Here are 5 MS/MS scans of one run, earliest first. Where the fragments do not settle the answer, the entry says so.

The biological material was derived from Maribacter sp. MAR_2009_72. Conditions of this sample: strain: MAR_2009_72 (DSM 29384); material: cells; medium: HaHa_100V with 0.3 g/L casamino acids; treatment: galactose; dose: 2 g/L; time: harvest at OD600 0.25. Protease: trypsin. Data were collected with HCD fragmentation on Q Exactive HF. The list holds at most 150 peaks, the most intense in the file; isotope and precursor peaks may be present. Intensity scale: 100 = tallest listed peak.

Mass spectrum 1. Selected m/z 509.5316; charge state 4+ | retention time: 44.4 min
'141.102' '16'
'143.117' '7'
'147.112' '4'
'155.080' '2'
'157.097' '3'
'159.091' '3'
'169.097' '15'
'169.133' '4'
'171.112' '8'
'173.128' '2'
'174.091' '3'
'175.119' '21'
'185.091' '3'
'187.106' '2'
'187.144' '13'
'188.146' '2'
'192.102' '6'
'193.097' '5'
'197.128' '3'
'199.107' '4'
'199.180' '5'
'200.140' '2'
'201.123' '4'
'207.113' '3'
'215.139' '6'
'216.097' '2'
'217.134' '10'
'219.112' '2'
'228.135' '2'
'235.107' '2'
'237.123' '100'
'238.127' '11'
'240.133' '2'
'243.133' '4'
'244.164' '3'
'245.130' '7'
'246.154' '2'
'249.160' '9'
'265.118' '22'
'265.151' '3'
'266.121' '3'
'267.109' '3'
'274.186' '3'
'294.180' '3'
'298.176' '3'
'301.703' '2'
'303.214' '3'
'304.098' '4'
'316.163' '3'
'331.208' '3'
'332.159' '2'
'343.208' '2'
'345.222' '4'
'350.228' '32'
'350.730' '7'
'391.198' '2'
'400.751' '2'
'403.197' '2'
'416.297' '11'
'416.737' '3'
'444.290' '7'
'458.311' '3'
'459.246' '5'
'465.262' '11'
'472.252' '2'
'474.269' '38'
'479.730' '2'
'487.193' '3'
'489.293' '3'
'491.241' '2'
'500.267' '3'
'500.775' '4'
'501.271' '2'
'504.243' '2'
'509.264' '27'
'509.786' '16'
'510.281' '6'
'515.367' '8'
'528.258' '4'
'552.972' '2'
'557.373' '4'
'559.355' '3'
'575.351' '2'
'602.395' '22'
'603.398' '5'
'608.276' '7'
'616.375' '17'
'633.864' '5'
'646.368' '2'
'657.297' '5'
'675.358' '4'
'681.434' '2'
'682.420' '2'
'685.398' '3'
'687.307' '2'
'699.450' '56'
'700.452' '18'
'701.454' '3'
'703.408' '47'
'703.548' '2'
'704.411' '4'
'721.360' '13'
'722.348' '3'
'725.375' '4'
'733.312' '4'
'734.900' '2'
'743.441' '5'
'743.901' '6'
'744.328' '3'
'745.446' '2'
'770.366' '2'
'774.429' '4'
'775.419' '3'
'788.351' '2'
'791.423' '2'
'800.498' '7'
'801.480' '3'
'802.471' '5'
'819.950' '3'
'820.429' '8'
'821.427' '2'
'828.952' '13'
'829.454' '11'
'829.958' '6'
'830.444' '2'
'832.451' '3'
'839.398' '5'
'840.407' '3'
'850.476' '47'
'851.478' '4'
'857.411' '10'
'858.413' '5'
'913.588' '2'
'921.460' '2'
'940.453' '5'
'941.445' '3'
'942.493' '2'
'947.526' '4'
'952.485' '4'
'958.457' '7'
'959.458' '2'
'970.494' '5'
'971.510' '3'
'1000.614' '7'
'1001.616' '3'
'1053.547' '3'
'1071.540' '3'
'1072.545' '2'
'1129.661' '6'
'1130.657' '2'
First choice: TYIGLGYHESLTPSVIKR picked at isotope +1 (99%)
Calculated mass: 2033.0946 Da | Measured neutral mass: 2034.097 Da (M+1 peak)
Peak annotations: 175.12 (y1), 200.14 (y3-NH3^2+), 228.14 (GLG internal), 237.12 (a2), 238.13 (a2 isotope), 265.12 (b2), 266.12 (b2 isotope), 301.70 (y5^2+), 303.21 (y2), 350.23 (y6^2+), 350.73 (y6^2+ isotope), 391.20 (GLGY internal), 400.75 (y7^2+), 416.30 (y3), 487.19 (GYHE internal), 515.37 (y4), 552.97 (y15^3+), 602.40 (y5), 603.40 (y5 isotope), 633.86 (y11^2+), 681.43 (y6-H2O), 682.42 (y6-NH3), 699.45 (y6), 700.45 (y6 isotope), 701.45 (y6 2nd isotope), 734.90 (y13-H2O^2+), 743.90 (y13^2+), 800.50 (y7), 819.95 (y15-H2O^2+), 828.95 (y15^2+), 829.45 (y15^2+ isotope), 829.96 (y15^2+ 2nd isotope), 913.59 (y8), 1000.61 (y9), 1001.62 (y9 isotope), 1129.66 (y10), 1130.66 (y10 isotope)

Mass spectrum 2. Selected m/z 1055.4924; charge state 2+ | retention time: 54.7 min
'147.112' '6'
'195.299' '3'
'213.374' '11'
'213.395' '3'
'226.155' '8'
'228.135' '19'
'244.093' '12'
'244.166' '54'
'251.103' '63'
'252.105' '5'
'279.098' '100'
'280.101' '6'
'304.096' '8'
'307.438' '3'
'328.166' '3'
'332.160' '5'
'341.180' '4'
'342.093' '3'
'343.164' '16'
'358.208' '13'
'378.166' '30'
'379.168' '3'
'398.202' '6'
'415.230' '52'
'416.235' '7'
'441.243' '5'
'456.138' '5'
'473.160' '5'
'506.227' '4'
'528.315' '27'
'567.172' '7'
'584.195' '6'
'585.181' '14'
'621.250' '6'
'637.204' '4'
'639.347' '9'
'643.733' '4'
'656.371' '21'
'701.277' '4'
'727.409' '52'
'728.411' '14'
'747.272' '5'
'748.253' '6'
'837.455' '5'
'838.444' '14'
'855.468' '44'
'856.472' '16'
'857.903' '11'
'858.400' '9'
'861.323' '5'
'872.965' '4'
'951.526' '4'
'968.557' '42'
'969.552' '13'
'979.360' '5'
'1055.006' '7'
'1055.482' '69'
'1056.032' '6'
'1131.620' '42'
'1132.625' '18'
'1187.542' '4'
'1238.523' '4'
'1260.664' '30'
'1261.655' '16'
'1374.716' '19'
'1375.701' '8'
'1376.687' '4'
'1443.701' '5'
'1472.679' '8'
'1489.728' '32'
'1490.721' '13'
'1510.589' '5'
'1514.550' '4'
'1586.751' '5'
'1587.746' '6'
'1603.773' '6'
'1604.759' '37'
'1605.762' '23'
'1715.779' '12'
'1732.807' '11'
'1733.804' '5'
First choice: DYVQDN[Deamidated]NEYLQAQIGNPK (65%); else DYVQDNN[Deamidated]EYLQAQIGNPK (30%)
Measured neutral mass: 2108.970 Da
Peak annotations under the best match: 147.11 (y1), 226.16 (y2-H2O), 228.14 (VQ internal), 244.09 (QD internal), 244.17 (y2), 251.10 (a2), 252.11 (a2 isotope), 279.10 (b2), 280.10 (b2 isotope), 341.18 (y3-NH3), 343.16 (VQD internal), 358.21 (y3), 378.17 (b3), 379.17 (b3 isotope), 398.20 (y4-NH3), 415.23 (y4), 416.24 (y4 isotope), 441.24 (LQAQ internal), 473.16 (QDN[Deamidated]N internal), 506.23 (b4), 528.32 (y5), 621.25 (b5), 639.35 (y6-NH3), 656.37 (y6), 727.41 (y7), 728.41 (y7 isotope), 838.44 (y8-NH3), 855.47 (y8), 856.47 (y8 isotope), 857.90 (y15-H2O^2+), 858.40 (y15-H2O^2+ isotope), 951.53 (y9-NH3), 968.56 (y9), 969.55 (y9 isotope), 979.36 (b8), 1131.62 (y10), 1132.63 (y10 isotope), 1260.66 (y11), 1374.72 (y12), 1489.73 (y13), 1490.72 (y13 isotope), 1586.75 (y14-H2O), 1587.75 (y14-NH3), 1604.76 (y14), 1605.76 (y14 isotope), 1715.78 (y15-NH3), 1732.81 (y15), 1733.80 (y15 isotope)

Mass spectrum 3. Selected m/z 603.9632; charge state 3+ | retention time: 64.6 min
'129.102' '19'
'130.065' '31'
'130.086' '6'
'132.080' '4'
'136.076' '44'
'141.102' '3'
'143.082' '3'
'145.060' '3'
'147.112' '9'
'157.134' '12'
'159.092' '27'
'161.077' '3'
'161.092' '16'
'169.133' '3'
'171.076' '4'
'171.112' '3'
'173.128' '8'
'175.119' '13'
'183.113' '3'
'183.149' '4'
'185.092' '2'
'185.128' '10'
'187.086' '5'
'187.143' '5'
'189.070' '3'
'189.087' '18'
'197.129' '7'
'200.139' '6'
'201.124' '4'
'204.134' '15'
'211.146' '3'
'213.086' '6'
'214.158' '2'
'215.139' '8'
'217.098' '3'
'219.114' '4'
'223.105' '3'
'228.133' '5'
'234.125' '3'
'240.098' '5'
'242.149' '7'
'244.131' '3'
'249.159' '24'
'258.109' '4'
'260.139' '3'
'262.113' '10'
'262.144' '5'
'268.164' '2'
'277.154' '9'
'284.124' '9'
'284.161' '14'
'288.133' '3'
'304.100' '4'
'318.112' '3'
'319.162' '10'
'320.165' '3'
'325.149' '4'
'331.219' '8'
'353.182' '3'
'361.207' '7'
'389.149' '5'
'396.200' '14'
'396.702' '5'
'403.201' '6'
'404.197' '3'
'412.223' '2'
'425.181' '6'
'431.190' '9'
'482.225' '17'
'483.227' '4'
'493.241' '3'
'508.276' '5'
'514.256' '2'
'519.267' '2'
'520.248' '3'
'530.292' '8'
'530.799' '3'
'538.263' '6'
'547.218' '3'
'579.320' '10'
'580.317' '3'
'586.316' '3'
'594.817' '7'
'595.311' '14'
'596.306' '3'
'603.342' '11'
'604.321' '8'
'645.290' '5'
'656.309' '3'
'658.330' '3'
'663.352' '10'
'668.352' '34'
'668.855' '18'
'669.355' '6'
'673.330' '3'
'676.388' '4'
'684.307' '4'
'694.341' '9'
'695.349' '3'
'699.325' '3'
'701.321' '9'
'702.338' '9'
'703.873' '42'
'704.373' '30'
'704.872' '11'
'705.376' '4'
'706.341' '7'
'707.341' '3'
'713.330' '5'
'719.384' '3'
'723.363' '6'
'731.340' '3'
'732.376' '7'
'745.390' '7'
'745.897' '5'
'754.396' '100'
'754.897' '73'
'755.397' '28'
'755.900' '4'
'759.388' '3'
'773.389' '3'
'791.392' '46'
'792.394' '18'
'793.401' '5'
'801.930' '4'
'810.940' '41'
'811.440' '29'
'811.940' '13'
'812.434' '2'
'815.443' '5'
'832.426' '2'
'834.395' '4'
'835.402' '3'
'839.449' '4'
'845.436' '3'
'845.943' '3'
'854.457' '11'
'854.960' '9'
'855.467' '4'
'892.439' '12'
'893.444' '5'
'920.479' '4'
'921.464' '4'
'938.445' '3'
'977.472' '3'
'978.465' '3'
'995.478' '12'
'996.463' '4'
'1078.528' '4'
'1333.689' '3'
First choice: IAGMEQTWTPDAFVDK picked at isotope +1 (90%)
Calculated mass: 1807.8451 Da | Source protein: GMP synthase [glutamine-hydrolyzing] (guaA, A0ABY0U3A4) | Measured neutral mass: 1808.868 Da (M+1 peak)
Peak annotations: 129.10 (y1-H2O), 130.09 (y1-NH3), 147.11 (y1), 157.13 (a2), 159.09 (imm W), 185.13 (b2), 214.16 (a3), 242.15 (b3), 244.13 (y2-H2O), 262.14 (y2), 361.21 (y3), 396.20 (y7^2+), 396.70 (y7^2+ isotope), 508.28 (y4), 579.32 (y5), 694.34 (y6), 695.35 (y6 isotope), 713.33 (b7-H2O), 731.34 (b7), 773.39 (y7-H2O), 791.39 (y7), 792.39 (y7 isotope), 793.40 (y7 2nd isotope), 892.44 (y8), 893.44 (y8 isotope), 1078.53 (y9)

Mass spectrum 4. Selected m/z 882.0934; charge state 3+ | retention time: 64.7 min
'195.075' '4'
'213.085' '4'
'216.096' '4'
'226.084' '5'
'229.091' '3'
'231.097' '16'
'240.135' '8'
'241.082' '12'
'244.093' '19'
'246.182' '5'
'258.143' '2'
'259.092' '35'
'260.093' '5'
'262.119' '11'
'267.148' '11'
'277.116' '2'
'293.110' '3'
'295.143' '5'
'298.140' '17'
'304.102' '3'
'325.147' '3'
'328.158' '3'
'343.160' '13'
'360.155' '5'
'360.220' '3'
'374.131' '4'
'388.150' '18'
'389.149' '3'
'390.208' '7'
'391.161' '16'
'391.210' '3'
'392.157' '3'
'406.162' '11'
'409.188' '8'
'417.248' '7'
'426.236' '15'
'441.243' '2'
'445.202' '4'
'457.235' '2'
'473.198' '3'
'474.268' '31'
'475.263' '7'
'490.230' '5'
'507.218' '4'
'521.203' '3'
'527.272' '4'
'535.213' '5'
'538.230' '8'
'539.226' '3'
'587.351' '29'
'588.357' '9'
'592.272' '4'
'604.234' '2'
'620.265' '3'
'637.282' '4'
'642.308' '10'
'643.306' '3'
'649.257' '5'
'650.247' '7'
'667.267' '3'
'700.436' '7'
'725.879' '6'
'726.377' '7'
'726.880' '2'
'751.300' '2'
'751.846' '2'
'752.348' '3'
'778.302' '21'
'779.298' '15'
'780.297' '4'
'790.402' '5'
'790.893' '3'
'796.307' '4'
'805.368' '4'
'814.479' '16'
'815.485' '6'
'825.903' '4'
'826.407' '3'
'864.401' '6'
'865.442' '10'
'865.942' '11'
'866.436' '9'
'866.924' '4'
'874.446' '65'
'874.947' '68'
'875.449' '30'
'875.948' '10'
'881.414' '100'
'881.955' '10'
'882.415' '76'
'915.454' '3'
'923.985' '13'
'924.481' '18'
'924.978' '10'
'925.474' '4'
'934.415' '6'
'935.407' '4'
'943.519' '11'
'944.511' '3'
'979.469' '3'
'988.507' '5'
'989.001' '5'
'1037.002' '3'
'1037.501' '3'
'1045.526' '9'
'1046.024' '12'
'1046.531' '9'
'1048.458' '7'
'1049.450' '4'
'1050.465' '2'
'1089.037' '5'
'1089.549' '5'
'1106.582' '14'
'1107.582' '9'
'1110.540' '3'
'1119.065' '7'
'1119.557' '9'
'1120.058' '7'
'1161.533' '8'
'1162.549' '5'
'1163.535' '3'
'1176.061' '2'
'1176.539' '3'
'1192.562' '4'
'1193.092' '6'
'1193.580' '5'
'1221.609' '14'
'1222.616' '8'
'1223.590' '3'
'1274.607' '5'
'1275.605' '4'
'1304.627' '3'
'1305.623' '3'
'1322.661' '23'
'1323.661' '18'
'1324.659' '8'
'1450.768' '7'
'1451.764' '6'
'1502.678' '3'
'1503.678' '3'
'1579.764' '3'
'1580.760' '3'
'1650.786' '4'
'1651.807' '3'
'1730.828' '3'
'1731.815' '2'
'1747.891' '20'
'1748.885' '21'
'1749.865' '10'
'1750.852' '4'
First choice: EEFFSETPPEKTDYENILGGNVK picked at isotope +1 (99%)
Calculated mass: 2642.2388 Da | Source protein: TonB-dependent receptor (CJ263_09455, A0A223V4V0) | Measured neutral mass: 2643.258 Da (M+1 peak)
Peak annotations: 229.09 (GGN internal), 231.10 (a2), 241.08 (b2-H2O), 246.18 (y2), 259.09 (b2), 260.09 (b2 isotope), 360.22 (y3), 388.15 (b3-H2O), 406.16 (b3), 417.25 (y4), 457.24 (y5-NH3), 474.27 (y5), 535.21 (b4-H2O), 587.35 (y6), 588.36 (y6 isotope), 700.44 (y7), 725.88 (y13^2+), 726.38 (y13^2+ isotope), 726.88 (y13^2+ 2nd isotope), 751.30 (b6-H2O), 790.40 (y14^2+), 814.48 (y8), 815.49 (y8 isotope), 943.52 (y9), 1037.00 (y19-H2O^2+), 1037.50 (y19-H2O^2+ isotope), 1106.58 (y10), 1107.58 (y10 isotope), 1110.54 (y20-H2O^2+), 1193.09 (y21^2+), 1221.61 (y11), 1222.62 (y11 isotope), 1305.62 (y12-NH3), 1322.66 (y12), 1323.66 (y12 isotope), 1324.66 (y12 2nd isotope), 1450.77 (y13), 1451.76 (y13 isotope)

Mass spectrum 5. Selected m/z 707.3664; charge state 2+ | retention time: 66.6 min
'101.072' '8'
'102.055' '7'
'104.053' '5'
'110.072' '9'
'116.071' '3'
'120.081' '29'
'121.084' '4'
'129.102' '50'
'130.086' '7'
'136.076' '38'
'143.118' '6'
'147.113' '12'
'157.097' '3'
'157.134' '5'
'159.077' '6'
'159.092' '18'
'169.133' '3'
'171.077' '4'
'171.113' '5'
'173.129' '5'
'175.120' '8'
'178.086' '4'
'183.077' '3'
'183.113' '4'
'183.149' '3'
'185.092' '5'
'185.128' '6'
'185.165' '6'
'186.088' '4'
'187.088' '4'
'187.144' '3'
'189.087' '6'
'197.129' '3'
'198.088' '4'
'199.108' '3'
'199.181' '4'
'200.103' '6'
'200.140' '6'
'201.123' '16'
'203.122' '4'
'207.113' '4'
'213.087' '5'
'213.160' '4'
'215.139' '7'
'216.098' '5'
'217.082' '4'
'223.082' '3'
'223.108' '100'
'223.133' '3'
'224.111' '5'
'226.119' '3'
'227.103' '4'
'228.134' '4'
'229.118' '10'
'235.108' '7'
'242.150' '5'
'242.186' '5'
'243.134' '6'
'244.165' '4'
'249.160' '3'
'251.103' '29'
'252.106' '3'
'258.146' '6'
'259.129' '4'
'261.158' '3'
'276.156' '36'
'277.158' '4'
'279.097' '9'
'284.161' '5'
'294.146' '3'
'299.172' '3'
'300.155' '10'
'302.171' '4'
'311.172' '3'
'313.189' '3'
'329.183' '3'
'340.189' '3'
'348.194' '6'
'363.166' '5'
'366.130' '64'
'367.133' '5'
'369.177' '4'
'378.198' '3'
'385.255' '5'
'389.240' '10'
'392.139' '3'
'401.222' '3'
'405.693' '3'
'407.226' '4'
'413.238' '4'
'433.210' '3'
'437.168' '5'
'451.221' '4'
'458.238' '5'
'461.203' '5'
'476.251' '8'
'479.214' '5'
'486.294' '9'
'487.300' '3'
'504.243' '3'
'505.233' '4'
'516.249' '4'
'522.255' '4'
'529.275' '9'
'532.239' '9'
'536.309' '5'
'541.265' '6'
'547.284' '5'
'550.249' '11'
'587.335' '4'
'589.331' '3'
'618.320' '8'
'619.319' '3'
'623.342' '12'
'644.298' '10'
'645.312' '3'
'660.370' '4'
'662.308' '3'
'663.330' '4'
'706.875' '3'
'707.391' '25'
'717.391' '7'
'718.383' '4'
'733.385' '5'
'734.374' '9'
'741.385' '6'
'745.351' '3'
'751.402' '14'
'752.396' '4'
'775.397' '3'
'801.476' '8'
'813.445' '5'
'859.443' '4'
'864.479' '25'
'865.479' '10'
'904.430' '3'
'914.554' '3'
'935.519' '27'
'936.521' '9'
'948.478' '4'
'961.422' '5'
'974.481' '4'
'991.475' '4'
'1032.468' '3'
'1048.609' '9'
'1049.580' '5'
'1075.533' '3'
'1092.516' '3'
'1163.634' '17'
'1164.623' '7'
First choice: SYDLAIQSFIKD[Methyl] (75%); else SYDLAIQSFIK[Methyl]D (15%)
Measured neutral mass: 1412.718 Da
Peak annotations under the best match: 101.07 (imm Q), 120.08 (imm F), 121.08 (imm F isotope), 136.08 (imm Y), 157.13 (LA-CO internal), 185.13 (LA internal), 198.09 (QS-H2O internal), 201.12 (DL-CO internal), 207.11 (SF-CO internal), 216.10 (QS internal), 223.11 (a2), 224.11 (a2 isotope), 229.12 (DL internal), 235.11 (SF internal), 242.15 (IQ internal), 242.19 (IK internal), 251.10 (b2), 252.11 (b2 isotope), 258.15 (y2-H2O), 259.13 (y2-NH3), 261.16 (FI internal), 276.16 (y2), 277.16 (y2 isotope), 279.10 (YD internal), 300.16 (DLA internal), 311.17 (IQS-H2O internal), 313.19 (AIQ internal), 329.18 (IQS internal), 348.19 (SFI internal), 363.17 (QSF internal), 366.13 (b3), 367.13 (b3 isotope), 389.24 (y3), 413.24 (DLAI internal), 451.22 (a4), 461.20 (b4-H2O), 476.25 (IQSF internal), 479.21 (b4), 522.26 (a5), 532.24 (b5-H2O), 536.31 (y4), 550.25 (b5), 623.34 (y5), 663.33 (b6), 733.39 (y6-H2O), 734.37 (y6-NH3), 751.40 (y6), 864.48 (y7), 865.48 (y7 isotope), 935.52 (y8), 936.52 (y8 isotope), 1048.61 (y9), 1163.63 (y10)